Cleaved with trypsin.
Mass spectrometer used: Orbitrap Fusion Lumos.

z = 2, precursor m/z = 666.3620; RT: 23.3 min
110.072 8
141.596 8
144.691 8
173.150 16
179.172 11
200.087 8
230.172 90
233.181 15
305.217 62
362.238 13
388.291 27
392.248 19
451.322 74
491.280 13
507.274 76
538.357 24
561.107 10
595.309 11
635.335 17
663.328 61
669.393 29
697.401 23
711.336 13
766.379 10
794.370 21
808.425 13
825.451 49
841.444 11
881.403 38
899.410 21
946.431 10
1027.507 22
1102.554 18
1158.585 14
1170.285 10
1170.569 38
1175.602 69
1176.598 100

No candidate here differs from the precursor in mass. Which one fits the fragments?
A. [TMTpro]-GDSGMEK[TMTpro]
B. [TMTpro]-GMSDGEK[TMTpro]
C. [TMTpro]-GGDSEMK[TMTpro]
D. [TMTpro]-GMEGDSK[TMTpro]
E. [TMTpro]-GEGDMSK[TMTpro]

E

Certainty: very high
Peak labels:
305.217	tag ion
362.238	b1
451.322	y1
491.280	b2
538.357	y2
635.335	a4
663.328	b4
669.393	y3
766.379	a5
794.370	b5
841.444	y5
881.403	b6